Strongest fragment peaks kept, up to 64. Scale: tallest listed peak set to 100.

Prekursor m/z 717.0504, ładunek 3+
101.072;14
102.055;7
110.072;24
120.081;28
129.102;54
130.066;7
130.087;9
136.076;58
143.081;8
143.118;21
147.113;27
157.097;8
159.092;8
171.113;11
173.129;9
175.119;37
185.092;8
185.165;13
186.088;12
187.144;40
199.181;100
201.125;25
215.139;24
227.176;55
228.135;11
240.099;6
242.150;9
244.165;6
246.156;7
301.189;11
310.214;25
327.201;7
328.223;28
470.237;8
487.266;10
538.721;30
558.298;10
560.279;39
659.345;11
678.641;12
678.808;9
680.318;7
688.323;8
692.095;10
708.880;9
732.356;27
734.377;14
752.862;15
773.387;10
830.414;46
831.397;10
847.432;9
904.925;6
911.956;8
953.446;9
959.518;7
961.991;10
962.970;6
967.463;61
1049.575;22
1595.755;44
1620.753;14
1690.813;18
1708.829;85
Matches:
  LLTLLDQQSGIHGSQAPSQR, 99%
Modified residues: none; Mass error: +0.3 ppm; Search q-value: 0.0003; Protein: Uncharacterized protein (Tb07.29K4.270, Q57VT9); Organism: Trypanosoma brucei; Measured neutral mass: 2148.129 Da
Ions assigned:
101.072,immonium Q
110.072,immonium H
143.118,GI-CO internal
157.097,PS-CO internal
171.113,GI internal
175.119,y1
185.092,PS internal
187.144,LT-CO internal
199.181,a2
215.139,LT internal
227.176,b2
310.214,b3-H2O
328.223,b3
470.237,y4-NH3
487.266,y4
558.298,y5
560.279,y11-H2O²⁺
732.356,y14-NH3²⁺
773.387,y7
830.414,y8
961.991,y18²⁺
967.463,y9
1595.755,y15
1690.813,y16-H2O
1708.829,y16

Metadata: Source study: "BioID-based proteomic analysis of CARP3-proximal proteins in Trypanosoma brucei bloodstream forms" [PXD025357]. Sample source (organism): Trypanosoma brucei. Sample details: material: cells; time: bloodstream form. The proteins were cleaved with trypsin. The instrument was Q Exactive. Fragments with a clear isotope pattern were recalculated as singly charged ions.